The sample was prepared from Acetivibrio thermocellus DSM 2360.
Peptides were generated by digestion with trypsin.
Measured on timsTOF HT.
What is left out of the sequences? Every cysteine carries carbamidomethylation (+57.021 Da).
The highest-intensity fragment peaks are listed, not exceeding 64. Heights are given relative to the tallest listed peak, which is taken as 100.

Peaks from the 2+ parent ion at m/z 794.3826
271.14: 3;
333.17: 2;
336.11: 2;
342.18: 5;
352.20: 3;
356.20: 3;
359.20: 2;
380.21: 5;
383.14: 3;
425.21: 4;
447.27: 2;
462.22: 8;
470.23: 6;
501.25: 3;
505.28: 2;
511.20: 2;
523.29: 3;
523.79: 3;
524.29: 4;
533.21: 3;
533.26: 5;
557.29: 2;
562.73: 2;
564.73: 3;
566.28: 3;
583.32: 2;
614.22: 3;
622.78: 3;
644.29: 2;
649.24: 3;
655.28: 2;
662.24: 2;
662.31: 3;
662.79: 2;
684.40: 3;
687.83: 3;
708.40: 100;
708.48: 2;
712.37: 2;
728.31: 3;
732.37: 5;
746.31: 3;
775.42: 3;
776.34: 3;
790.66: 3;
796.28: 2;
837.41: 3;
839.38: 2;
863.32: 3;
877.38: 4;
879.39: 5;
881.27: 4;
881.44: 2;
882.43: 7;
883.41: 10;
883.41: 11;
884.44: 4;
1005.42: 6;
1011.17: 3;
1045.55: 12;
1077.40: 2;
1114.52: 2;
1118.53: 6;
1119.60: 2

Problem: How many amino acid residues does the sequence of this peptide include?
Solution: It has 15 residues.

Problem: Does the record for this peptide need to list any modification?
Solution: No modifications to list.

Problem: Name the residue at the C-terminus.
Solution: Lysine, symbol K.

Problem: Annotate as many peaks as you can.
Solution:
mz,ion
462.22,y4
470.23,b5
1118.53,y10
342.18,b4
533.26,y5
877.38,y8
776.34,y7
271.14,b3
566.28,b6-NH3
687.83,y13 2+
644.29,y6-NH3
583.32,b6
333.17,y3

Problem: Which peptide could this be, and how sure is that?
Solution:
1) NVGAQLQTDQAEADK	99%

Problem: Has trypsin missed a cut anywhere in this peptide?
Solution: No.

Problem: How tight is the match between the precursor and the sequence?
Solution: By calculation the m/z is 794.3841, which means an error of -1.9 ppm.

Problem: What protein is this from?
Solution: Flotillin-like protein FloA (floA, A3DDR3), residues 228 to 242.